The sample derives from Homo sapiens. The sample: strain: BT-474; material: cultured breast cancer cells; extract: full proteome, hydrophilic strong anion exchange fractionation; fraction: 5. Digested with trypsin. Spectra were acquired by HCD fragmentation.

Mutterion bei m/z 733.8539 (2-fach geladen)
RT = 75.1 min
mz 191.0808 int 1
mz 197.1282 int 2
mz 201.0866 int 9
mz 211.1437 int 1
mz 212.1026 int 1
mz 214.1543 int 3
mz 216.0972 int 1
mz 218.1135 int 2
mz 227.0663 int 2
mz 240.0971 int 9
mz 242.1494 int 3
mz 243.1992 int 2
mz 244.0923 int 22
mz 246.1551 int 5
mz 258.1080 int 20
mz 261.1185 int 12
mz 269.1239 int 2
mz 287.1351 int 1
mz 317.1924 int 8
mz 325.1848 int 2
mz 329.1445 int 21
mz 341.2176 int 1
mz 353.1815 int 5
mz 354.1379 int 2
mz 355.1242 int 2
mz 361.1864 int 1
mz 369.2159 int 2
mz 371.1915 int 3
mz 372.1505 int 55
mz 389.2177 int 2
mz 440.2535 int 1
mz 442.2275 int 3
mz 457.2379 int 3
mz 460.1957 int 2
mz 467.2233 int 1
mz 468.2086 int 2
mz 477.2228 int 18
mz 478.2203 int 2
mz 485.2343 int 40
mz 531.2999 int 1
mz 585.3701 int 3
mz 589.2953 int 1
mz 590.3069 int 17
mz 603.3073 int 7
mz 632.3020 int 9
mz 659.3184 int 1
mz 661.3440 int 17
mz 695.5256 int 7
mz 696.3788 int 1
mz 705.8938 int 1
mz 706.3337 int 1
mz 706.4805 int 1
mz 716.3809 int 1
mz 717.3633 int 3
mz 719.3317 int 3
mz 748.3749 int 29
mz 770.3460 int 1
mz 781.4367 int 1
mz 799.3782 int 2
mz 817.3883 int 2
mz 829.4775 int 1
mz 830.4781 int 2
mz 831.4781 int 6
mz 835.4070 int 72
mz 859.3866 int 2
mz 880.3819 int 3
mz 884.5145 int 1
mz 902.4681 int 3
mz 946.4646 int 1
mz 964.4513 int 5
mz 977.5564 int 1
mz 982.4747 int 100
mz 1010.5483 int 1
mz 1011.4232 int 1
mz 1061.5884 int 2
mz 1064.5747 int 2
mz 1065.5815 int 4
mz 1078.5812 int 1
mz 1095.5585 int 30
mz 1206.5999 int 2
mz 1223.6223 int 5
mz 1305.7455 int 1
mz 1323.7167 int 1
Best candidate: (carb)-AEQLFSSALC(cam)AAR, 0.99
Mods: carbamylation on the N-terminus and carbamidomethylation on C10
Calculated monoisotopic mass: 1465.6984 Da
Share of listed intensity explained: 79%
Bond coverage: 10 of 12
Protein match: Chronophin (PDXP, Q96GD0)
Position in protein: 82-94
Measured neutral mass: 1465.693 Da
Residues whose order the peaks leave open: A1-E2, A12-R13
Annotated peaks: 214.1543 -> int. QL-CO, 216.0972 -> a2, 240.0971 -> int. EQ-H2O, 242.1494 -> int. QL, 244.0923 -> b2, 246.1551 -> y2, 258.1080 -> int. EQ, 317.1924 -> y3, 353.1815 -> int. EQL-H2O, 354.1379 -> b3-H2O, 355.1242 -> b3-NH3, 371.1915 -> int. EQL, 372.1505 -> b3, 389.2177 -> int. QLF, 457.2379 -> a4, 460.1957 -> y4-NH3, 467.2233 -> b4-H2O, 468.2086 -> b4-NH3, 477.2228 -> y4, 485.2343 -> b4, 590.3069 -> y5, 603.3073 -> y11-H2O++, 632.3020 -> b5, 661.3440 -> y6, 719.3317 -> b6, 748.3749 -> y7, 835.4070 -> y8, 859.3866 -> b8-H2O, 982.4747 -> y9, 1095.5585 -> y10, 1206.5999 -> y11-NH3, 1223.6223 -> y11